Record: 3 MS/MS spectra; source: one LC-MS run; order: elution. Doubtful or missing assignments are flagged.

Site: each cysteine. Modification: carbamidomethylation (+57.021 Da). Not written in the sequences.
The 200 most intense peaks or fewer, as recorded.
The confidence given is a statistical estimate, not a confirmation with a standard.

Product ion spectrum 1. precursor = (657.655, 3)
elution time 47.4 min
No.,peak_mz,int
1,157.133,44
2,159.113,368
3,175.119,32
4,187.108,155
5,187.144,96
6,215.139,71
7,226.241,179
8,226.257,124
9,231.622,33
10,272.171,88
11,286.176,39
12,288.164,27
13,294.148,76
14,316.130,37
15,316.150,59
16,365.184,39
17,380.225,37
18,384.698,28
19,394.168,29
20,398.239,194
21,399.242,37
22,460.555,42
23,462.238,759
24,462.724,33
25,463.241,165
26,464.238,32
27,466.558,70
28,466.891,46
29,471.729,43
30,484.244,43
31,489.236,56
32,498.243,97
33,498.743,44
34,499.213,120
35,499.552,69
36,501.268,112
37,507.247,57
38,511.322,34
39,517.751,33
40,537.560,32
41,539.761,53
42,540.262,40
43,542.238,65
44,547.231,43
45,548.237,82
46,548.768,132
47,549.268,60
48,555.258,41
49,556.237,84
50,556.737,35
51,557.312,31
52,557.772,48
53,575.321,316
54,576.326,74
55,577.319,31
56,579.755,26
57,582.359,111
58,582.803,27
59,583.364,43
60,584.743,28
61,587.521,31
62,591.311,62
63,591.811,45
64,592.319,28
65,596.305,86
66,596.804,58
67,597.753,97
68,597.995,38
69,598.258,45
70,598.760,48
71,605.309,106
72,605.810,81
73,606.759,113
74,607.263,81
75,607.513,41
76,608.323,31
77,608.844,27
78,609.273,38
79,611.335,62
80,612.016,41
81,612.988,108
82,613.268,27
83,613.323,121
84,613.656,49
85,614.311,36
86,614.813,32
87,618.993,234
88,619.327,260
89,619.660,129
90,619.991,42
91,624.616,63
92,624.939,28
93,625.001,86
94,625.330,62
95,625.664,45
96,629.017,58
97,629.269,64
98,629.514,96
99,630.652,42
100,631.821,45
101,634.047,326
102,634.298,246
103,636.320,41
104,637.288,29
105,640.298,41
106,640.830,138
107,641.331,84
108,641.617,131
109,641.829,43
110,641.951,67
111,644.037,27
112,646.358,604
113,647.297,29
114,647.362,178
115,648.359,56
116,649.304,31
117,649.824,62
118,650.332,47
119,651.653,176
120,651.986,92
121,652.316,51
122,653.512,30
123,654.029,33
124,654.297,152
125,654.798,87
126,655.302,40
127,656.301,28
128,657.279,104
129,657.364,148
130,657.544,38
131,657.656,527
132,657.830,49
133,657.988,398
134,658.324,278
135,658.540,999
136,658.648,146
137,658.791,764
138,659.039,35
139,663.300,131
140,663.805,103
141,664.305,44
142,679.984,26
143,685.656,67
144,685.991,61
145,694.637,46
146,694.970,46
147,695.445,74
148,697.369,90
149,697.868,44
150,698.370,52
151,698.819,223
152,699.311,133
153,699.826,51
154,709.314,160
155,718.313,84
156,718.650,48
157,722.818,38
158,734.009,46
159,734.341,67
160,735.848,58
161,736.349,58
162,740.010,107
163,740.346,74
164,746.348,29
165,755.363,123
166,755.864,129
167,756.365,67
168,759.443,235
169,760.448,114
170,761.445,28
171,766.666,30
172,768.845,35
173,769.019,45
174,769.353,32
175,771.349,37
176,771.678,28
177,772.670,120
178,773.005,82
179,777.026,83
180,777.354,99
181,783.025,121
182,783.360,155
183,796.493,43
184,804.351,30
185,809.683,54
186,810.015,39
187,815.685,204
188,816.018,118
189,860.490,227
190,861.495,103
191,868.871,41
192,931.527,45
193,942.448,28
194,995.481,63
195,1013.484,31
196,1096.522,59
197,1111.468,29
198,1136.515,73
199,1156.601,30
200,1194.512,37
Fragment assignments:
y2: 294.148
y3: 365.184
y4: 462.238
y4(2+): 231.622
y5: 575.321
y5(2+): 288.164
y6: 646.358
y7: 759.443
y7(2+): 380.225
y8: 860.490
y9: 931.527
y14(2+): 735.848
b4: 501.268
b10: 1111.468
b10(2+): 556.237
b11(2+): 606.759
b12(2+): 663.300
b13(2+): 698.819
b14(2+): 755.363
y4-CH4SO: 398.239
y5-CH4SO: 511.322
y6-CH4SO: 582.359
y7-CH4SO: 695.445
y8-CH4SO: 796.493
b4-NH3: 484.244
b7-H2O(2+): 384.698
b9-H3PO4: 942.448
b9-H3PO4(2+): 471.729
b10-H3PO4: 1013.484
b10-H3PO4(2+): 507.247
b10-H2O(2+): 547.231
b11-H2O: 1194.512
b11-H3PO4(2+): 557.772
b11-H2O(2+): 597.753
b12-H3PO4(2+): 614.311
b12-H2O(2+): 654.297
precursor-H3PO4(3+): 625.001
precursor-CH4SO(3+): 636.320
precursor-H2O(3+): 651.653
precursor(3+): 657.656
internal-ATL: 286.176
internal-PAM[Oxidation]: 316.130
y4-CH4SO M+1: 399.242
y4 M+1: 463.241
b10(2+) M+1: 556.737
y5 M+1: 576.326
y6-CH4SO M+1: 583.364
b11-H2O(2+) M+1: 598.258
b11-H2O(2+) M+2: 598.760
b11(2+) M+1: 607.263
b12-H3PO4(2+) M+1: 614.813
precursor-H3PO4(3+) M+1: 625.330
precursor-H3PO4(3+) M+2: 625.664
y6 M+1: 647.362
y6 M+2: 648.359
precursor-H2O(3+) M+1: 651.986
precursor-H2O(3+) M+2: 652.316
b12-H2O(2+) M+1: 654.798
b12-H2O(2+) M+2: 655.302
precursor(3+) M+1: 657.988
precursor(3+) M+2: 658.324
b12(2+) M+1: 663.805
b12(2+) M+2: 664.305
y14(2+) M+1: 736.349
b14(2+) M+1: 755.864
b14(2+) M+2: 756.365
y7 M+1: 760.448
y7 M+2: 761.445
y8 M+1: 861.495
Candidates, best first:
  KKEDPTSS[Phospho]SATLALPAM[Oxidation]K	30%
  KKEDPTS[Phospho]SSATLALPAM[Oxidation]K	30%
  KKEDPTSSS[Phospho]ATLALPAM[Oxidation]K	20%
  KKEDPT[Phospho]SSSATLALPAM[Oxidation]K	15%

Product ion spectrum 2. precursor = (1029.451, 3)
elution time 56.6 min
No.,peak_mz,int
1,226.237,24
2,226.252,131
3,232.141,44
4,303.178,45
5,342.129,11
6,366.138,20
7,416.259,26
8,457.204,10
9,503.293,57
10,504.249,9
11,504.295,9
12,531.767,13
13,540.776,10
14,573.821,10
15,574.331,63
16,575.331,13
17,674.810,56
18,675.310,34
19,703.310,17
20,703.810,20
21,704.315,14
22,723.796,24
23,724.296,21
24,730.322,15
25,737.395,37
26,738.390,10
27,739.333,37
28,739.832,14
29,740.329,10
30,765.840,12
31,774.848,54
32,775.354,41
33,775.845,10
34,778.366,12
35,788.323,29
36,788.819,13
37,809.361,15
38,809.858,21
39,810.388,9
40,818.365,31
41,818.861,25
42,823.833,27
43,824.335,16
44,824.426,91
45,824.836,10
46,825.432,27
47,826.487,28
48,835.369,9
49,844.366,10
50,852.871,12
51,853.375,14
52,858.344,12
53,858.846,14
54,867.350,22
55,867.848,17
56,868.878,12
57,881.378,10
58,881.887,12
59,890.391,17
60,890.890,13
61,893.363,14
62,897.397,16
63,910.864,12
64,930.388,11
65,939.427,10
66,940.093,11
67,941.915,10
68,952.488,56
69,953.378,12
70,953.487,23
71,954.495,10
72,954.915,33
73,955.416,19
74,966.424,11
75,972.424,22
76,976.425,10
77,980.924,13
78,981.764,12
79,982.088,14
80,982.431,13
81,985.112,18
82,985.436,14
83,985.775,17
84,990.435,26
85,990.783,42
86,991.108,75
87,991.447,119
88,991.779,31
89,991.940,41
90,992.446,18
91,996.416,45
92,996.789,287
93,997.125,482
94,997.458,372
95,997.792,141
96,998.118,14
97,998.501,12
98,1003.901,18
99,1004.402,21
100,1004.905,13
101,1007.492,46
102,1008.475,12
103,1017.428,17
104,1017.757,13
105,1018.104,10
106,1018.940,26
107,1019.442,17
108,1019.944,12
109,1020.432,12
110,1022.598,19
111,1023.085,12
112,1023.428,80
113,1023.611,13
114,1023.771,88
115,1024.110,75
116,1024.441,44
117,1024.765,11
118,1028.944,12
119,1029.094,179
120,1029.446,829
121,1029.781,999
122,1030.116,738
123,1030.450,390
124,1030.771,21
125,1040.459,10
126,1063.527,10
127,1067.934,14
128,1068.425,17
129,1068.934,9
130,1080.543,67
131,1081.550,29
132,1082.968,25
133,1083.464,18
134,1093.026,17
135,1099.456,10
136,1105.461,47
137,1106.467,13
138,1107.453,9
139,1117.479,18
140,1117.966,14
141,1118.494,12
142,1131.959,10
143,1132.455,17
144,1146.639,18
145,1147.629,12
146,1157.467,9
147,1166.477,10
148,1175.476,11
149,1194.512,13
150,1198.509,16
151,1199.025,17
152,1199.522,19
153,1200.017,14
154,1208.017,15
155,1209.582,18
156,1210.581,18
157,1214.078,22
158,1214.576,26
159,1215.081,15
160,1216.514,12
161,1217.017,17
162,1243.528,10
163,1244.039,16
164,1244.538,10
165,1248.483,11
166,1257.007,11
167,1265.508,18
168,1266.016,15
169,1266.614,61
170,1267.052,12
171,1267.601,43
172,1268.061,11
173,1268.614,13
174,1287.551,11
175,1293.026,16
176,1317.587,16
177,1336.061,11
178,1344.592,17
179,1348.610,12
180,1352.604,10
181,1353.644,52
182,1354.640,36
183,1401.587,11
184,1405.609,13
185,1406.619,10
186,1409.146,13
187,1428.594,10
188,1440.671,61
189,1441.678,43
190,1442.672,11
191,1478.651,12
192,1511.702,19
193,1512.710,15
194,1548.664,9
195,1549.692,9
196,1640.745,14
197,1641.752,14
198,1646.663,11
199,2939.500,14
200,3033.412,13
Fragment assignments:
y2: 232.141
y3: 303.178
y4: 416.259
y5: 503.293
y6: 574.331
y7: 737.395
y8: 824.426
y9: 952.488
y10: 1080.543
y10(2+): 540.776
y11: 1209.582
y12: 1266.614
y13: 1353.644
y14: 1440.671
y15: 1511.702
y16: 1640.745
y23(2+): 1267.052
y24(2+): 1317.587
b8: 976.425
b9: 1105.461
b12(2+): 723.796
b13(2+): 788.323
b14: 1646.663
b14(2+): 823.833
b15(2+): 867.350
b16(2+): 910.864
b18(2+): 1003.901
b19(2+): 1067.934
b20(2+): 1131.959
b21(2+): 1175.476
b22(2+): 1257.007
b24(2+): 1336.061
y10-NH3: 1063.527
y10-H2O(2+): 531.767
b9-H3PO4: 1007.492
b9-H3PO4(2+): 504.249
b12-H3PO4: 1348.610
b12-H2O: 1428.594
b12-H3PO4(2+): 674.810
b13-H3PO4(2+): 739.333
b14-H3PO4(2+): 774.848
b15-H3PO4(2+): 818.365
b15-H2O(2+): 858.344
b15-NH3(2+): 858.846
b17-H3PO4(2+): 890.391
b17-H2O(2+): 930.388
b18-H3PO4(2+): 954.915
b19-H3PO4(2+): 1018.940
b20-H3PO4(2+): 1082.968
b21-H2O(2+): 1166.477
b22-H3PO4(2+): 1208.017
b22-NH3(2+): 1248.483
b23-H3PO4(2+): 1243.528
precursor-H3PO4(3+): 996.789
precursor-H2O(3+): 1023.428
precursor(3+): 1029.446
internal-PED: 342.129
y5 M+1: 504.295
y6 M+1: 575.331
b12-H3PO4(2+) M+1: 675.310
b12(2+) M+1: 724.296
b13-H3PO4(2+) M+1: 739.832
b13-H3PO4(2+) M+2: 740.329
b14-H3PO4(2+) M+1: 775.354
b13(2+) M+1: 788.819
b15-H3PO4(2+) M+1: 818.861
b14(2+) M+1: 824.335
b14(2+) M+2: 824.836
y8 M+1: 825.432
b15(2+) M+1: 867.848
b17-H3PO4(2+) M+1: 890.890
y9 M+1: 953.487
y9 M+2: 954.495
b18-H3PO4(2+) M+1: 955.416
precursor-H3PO4(3+) M+1: 997.125
precursor-H3PO4(3+) M+2: 997.458
precursor-H3PO4(3+) M+3: 997.792
b18(2+) M+1: 1004.402
b18(2+) M+2: 1004.905
b19-H3PO4(2+) M+1: 1019.442
b19-H3PO4(2+) M+2: 1019.944
precursor-H2O(3+) M+1: 1023.771
precursor-H2O(3+) M+2: 1024.110
precursor-H2O(3+) M+3: 1024.441
precursor(3+) M+1: 1029.781
precursor(3+) M+2: 1030.116
precursor(3+) M+3: 1030.450
y10 M+1: 1081.550
b20-H3PO4(2+) M+1: 1083.464
b9 M+1: 1106.467
b20(2+) M+1: 1132.455
y11 M+1: 1210.581
b23-H3PO4(2+) M+1: 1244.039
b23-H3PO4(2+) M+2: 1244.538
y13 M+1: 1354.640
y14 M+1: 1441.678
y14 M+2: 1442.672
y15 M+1: 1512.710
y16 M+1: 1641.752
Candidates, best first:
  TALS[Phospho]THREEPEDEASSGEQQSYASLAGR	65%
  T[Phospho]ALSTHREEPEDEASSGEQQSYASLAGR	30%

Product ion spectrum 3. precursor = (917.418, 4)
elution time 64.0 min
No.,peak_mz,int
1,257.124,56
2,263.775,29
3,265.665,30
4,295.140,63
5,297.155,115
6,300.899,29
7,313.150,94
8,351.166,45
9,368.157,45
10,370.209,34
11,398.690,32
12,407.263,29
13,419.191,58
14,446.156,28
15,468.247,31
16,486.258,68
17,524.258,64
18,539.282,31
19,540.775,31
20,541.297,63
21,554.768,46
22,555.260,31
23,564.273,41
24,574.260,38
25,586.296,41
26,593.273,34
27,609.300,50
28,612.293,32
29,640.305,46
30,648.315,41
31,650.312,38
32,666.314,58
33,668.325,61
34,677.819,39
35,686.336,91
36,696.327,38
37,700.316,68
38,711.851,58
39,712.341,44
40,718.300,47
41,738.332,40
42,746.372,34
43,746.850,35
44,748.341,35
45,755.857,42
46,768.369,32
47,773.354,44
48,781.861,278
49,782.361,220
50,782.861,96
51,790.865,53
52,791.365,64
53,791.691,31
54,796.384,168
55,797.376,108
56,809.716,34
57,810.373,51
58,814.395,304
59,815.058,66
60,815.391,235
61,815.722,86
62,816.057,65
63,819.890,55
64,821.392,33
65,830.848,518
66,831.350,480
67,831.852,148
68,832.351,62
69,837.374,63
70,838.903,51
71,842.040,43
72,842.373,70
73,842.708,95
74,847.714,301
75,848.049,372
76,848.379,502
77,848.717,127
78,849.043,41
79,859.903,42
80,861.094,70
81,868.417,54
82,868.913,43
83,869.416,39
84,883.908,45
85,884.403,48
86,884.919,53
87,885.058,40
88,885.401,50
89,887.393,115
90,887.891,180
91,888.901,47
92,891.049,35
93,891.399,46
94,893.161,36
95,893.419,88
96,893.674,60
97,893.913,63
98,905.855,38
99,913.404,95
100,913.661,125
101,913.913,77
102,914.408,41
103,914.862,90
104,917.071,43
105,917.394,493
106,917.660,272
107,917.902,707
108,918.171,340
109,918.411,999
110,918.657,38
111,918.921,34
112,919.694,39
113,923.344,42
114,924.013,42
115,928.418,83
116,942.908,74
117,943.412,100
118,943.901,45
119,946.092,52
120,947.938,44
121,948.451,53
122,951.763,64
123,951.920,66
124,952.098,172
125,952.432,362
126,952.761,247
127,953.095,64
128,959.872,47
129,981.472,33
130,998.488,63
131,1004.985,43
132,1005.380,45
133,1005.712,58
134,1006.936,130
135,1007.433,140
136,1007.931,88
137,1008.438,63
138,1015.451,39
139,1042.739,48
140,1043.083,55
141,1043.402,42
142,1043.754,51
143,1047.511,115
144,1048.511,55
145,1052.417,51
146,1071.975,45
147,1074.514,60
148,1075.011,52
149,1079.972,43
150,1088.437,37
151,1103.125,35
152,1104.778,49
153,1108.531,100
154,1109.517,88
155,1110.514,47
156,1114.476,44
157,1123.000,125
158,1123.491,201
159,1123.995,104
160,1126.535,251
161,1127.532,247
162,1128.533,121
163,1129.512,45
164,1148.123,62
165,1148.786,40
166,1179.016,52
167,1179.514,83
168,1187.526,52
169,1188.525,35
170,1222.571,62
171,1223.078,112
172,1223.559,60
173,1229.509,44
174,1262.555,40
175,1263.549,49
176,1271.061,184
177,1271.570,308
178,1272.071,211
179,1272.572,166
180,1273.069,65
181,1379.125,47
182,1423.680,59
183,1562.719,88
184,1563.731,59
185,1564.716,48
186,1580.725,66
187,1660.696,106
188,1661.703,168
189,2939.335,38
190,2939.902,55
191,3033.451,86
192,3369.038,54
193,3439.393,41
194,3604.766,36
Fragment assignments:
y6: 700.316
y7: 837.374
y7(2+): 419.191
y9: 1047.511
y9(2+): 524.258
y14: 1660.696
y14(2+): 830.848
y15(2+): 887.393
y17(2+): 1015.451
y19(2+): 1123.000
y22(2+): 1271.061
y22(3+): 847.714
y25(3+): 951.763
b4: 486.258
b6: 686.336
b7: 814.395
b9: 998.488
b10: 1126.535
b11(2+): 612.293
b13(2+): 711.851
y11-H3PO4(2+): 640.305
y14-H3PO4: 1562.719
y14-H3PO4(2+): 781.861
y16-NH3(2+): 942.908
y17-NH3(2+): 1006.936
y19-NH3(2+): 1114.476
y22-NH3(2+): 1262.555
b4-H2O: 468.247
b5-H2O: 539.282
b6-H2O: 668.325
b7-H2O: 796.384
b7-NH3: 797.376
b7-H2O(2+): 398.690
b10-H2O: 1108.531
b10-NH3: 1109.517
b10-H2O(2+): 554.768
b10-NH3(2+): 555.260
b14-NH3(2+): 746.850
internal-QQ: 257.124
internal-QPS-H2O: 295.140
internal-QPA: 297.155
internal-QPS: 313.150
internal-QQL: 370.209
internal-PSQPAQ: 609.300
y14-H3PO4(2+) M+1: 782.361
y14-H3PO4(2+) M+2: 782.861
y14(2+) M+1: 831.350
y14(2+) M+2: 831.852
y14(2+) M+3: 832.351
y22(3+) M+1: 848.049
y22(3+) M+2: 848.379
y22(3+) M+3: 848.717
y15(2+) M+1: 887.891
y16-NH3(2+) M+1: 943.412
y25(3+) M+1: 952.098
y25(3+) M+2: 952.432
y25(3+) M+3: 952.761
y17-NH3(2+) M+1: 1007.433
y17-NH3(2+) M+2: 1007.931
y17-NH3(2+) M+3: 1008.438
y9 M+1: 1048.511
b10-NH3 M+1: 1110.514
b10 M+1: 1127.532
b10 M+2: 1128.533
y22(2+) M+1: 1271.570
y22(2+) M+2: 1272.071
y22(2+) M+3: 1272.572
y14-H3PO4 M+1: 1563.731
y14 M+1: 1661.703
Candidates, best first:
  EKVEAEQPSQPAQSQQQLPEGYS[Phospho]PIHSSEYSK	90%
Formula: C154H237N42O60P | Calculated mass: 3665.6523 Da | Explained intensity: 50%

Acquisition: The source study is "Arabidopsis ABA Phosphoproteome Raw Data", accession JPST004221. The sample was taken from Arabidopsis thaliana. Digestion was done with trypsin. Fragmentation was carried out by HCD, with Q Exactive as the instrument.